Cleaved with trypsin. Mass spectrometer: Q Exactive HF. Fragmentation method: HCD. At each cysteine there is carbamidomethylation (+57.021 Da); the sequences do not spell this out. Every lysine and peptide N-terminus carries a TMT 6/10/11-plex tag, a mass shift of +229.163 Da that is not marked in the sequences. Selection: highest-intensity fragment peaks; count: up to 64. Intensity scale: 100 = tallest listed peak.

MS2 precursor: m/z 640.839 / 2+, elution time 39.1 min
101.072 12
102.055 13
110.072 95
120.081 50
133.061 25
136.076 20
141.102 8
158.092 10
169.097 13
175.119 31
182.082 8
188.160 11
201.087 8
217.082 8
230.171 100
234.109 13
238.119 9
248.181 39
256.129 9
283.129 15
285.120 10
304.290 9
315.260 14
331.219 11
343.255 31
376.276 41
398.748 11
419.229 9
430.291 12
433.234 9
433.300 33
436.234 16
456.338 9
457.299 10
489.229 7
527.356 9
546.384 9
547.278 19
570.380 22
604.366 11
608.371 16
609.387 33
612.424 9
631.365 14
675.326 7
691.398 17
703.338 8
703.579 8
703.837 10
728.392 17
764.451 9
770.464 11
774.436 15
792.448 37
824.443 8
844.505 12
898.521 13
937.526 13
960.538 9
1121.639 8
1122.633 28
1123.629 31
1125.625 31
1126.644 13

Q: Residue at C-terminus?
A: N, that is, asparagine.

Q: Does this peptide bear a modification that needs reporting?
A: No, there is none to report.

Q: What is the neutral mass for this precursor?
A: The expression (m/z − 1.00728) × 2 evaluates to 1279.663 Da.

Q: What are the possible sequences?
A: LNFSTPASTN
Posterior probability: 0.99

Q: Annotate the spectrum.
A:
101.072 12 ?
102.055 13 ?
110.072 95 ?
120.081 50 imm(F)
133.061 25 y1
136.076 20 ?
141.102 8 ?
158.092 10 ?
169.097 13 ?
175.119 31 ?
182.082 8 ?
188.160 11 ?
201.087 8 ?
217.082 8 y2-NH3
230.171 100 tag ion
234.109 13 y2
238.119 9 int(PAS-H2O)
248.181 39 ?
256.129 9 int(PAS)
283.129 15 ?
285.120 10 ?
304.290 9 ?
315.260 14 a1
331.219 11 ?
343.255 31 b1
376.276 41 ?
398.748 11 ?
419.229 9 ?
430.291 12 ?
433.234 9 ?
433.300 33 ?
436.234 16 ?
456.338 9 ?
457.299 10 b2
489.229 7 y5
527.356 9 ?
546.384 9 ?
547.278 19 ?
570.380 22 ?
604.366 11 b3
608.371 16 ?
609.387 33 ?
612.424 9 ?
631.365 14 ?
675.326 7 ?
691.398 17 b4
703.338 8 ?
703.579 8 ?
703.837 10 ?
728.392 17 ?
764.451 9 a5
770.464 11 ?
774.436 15 b5-H2O
792.448 37 b5
824.443 8 ?
844.505 12 ?
898.521 13 ?
937.526 13 ?
960.538 9 b7
1121.639 8 ?
1122.633 28 ?
1123.629 31 ?
1125.625 31 ?
1126.644 13 ?

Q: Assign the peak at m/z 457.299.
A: Identity of m/z 457.299: b2 - the first 2 residues (LN), charge 1+.

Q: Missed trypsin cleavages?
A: No site was missed.